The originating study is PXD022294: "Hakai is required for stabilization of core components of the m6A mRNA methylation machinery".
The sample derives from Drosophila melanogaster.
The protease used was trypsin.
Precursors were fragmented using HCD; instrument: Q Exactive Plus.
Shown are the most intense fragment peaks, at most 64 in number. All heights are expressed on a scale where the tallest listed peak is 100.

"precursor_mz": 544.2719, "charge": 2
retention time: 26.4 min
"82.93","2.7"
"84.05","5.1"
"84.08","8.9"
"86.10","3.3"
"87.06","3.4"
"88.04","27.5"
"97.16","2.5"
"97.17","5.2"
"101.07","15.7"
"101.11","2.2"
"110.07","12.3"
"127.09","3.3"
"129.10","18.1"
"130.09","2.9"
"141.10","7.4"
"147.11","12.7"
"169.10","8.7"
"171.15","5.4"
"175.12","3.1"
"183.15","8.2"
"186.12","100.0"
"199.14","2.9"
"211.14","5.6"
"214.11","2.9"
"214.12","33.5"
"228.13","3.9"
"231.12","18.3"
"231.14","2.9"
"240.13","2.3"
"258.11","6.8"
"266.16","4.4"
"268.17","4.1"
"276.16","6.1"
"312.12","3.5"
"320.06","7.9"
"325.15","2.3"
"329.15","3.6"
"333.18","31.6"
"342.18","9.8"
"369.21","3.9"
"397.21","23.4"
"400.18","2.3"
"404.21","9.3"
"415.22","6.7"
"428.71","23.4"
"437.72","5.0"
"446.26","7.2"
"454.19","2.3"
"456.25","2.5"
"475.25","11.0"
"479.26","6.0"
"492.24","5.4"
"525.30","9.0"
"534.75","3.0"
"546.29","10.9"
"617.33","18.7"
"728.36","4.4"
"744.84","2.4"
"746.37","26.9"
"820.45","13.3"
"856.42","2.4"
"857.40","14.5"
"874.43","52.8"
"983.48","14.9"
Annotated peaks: {"y1 +K": 147.11, "y2 +E": 276.16, "y3 +G": 333.18, "y4 +A": 404.21, "y5 +A": 475.25, "y6 +A": 546.29, "y7 +A": 617.33, "y8 +E": 746.37, "y9 +Q": 874.43, "y9^2": 437.72, "b2 +NV": 214.12, "b3 +Q": 342.18, "y1-18": 129.10, "y1-17": 130.09, "y8-18": 728.36, "y9-18": 856.42, "y9-17": 857.40, "y9-18^2": 428.71, "b3-17": 325.15, "b4-17": 454.19, "a1": 87.06, "a2": 186.12, "internal-VQ": 228.13, "internal-QE": 258.11, "internal-QEA": 329.15, "internal-QEAA": 400.18, "imm E-18": 84.05, "imm K-17": 84.08, "imm Q": 101.07, "imm K": 101.11}
Leading candidate: NVQEAAAAGEK [99%]
Modifications: none
Elemental formula: C44H74N14O18
Theoretical neutral mass: 1086.5306 Da
Intensity explained: 65%
Cleavages seen: 9 of 10
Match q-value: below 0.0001
Protein match: Golgin-245 (Golgin245, Q9W1R3)
Protein positions: 1355-1365
Taxon: Drosophila melanogaster
Measured neutral mass: 1086.529 Da